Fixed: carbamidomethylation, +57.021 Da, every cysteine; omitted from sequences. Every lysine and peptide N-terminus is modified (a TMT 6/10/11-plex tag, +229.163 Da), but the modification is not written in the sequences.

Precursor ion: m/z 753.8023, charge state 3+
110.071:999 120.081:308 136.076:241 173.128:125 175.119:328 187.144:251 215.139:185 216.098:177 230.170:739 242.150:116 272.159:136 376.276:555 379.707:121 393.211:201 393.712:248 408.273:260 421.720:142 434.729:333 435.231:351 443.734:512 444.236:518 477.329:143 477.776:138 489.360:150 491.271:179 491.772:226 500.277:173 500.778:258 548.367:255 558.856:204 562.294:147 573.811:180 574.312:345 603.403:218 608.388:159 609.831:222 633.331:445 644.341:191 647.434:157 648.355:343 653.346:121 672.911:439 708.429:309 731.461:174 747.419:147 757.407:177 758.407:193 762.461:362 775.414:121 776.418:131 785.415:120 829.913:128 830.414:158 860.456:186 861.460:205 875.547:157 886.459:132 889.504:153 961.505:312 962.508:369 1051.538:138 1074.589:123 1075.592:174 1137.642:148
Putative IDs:
  IKDLSTVEALQNLK: 99%
Intensity explained: 20%; Cleavages seen: 9 of 13; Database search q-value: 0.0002; From protein: Acidic leucine-rich nuclear phosphoprotein 32 family member E (Anp32e, P97822); Measured neutral mass: 2258.385 Da; Order not fixed by the main ion series: I1-D3, L4-T6
Peak assignments:
110.071 999 ?
120.081 308 ?
136.076 241 ?
173.128 125 ?
175.119 328 ?
187.144 251 ?
215.139 185 ?
216.098 177 ?
230.170 739 whole tag
242.150 116 ?
272.159 136 ?
376.276 555 y(1)
379.707 121 ?
393.211 201 ?
393.712 248 ?
408.273 260 b(3)++
421.720 142 ?
434.729 333 ?
435.231 351 ?
443.734 512 ?
444.236 518 ?
477.329 143 ?
477.776 138 ?
489.360 150 y(2)
491.271 179 ?
491.772 226 ?
500.277 173 ?
500.778 258 ?
548.367 255 ?
558.856 204 b(6)++
562.294 147 ?
573.811 180 ?
574.312 345 ?
603.403 218 y(3)
608.388 159 b(7)++
609.831 222 ?
633.331 445 ?
644.341 191 ?
647.434 157 ?
648.355 343 ?
653.346 121 ?
672.911 439 b(8)++
708.429 309 b(9)++
731.461 174 y(4)
747.419 147 ?
757.407 177 ?
758.407 193 ?
762.461 362 ?
775.414 121 ?
776.418 131 ?
785.415 120 ?
829.913 128 ?
830.414 158 ?
860.456 186 ?
861.460 205 ?
875.547 157 ?
886.459 132 ?
889.504 153 ?
961.505 312 ?
962.508 369 ?
1051.538 138 ?
1074.589 123 ?
1075.592 174 ?
1137.642 148 ?
Likely interfering peptide: FAAEHTIFASNTSSLQITNIANATTR (4+), giving y(1) 175.12, y(5) 562.29, y(6) 633.33, b(4) 648.36, b(5) 785.42, y(8) 860.46, b(6) 886.46, y(9) 961.51, y(10) 1074.59

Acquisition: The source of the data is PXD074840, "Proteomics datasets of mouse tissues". Material from Mus musculus was analysed. Experimental condition: strain: C57BL/6N; sex: male and female mixed in TMT set. Peptides were generated by digestion with trypsin. Setup: Orbitrap Exploris 240, HCD.